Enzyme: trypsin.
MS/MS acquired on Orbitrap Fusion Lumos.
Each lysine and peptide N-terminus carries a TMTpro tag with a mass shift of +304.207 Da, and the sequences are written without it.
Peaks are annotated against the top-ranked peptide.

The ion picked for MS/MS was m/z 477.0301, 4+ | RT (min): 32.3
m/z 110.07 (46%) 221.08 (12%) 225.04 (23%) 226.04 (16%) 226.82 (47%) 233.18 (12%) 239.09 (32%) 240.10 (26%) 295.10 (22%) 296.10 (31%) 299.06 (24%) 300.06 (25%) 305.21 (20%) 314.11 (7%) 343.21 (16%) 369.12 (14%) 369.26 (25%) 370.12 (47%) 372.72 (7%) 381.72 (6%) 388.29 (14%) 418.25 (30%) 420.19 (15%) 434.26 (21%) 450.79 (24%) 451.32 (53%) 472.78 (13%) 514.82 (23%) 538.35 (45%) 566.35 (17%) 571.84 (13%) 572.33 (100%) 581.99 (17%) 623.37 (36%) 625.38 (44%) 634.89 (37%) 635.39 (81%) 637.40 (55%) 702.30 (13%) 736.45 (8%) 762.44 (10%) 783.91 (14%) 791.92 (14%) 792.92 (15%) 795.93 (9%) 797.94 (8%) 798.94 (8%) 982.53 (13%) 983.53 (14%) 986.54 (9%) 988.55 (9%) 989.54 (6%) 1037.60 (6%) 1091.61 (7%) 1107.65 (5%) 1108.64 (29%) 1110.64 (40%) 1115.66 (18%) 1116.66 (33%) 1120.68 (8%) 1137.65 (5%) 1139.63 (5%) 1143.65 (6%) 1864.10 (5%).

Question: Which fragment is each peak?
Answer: Imm-H at 110.07; intact tag at 305.21; b1++ at 369.26; y4-H2O++ at 372.72; y4++ at 381.72; b2++ at 450.79; y1 at 451.32; b3++ at 514.82; y2 at 538.35; b4++ at 572.33; y3 at 625.38; y4 at 762.44; b4 at 1143.65

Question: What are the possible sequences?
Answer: KYQDHSSK
Chance of being right: 99%
Other contenders: none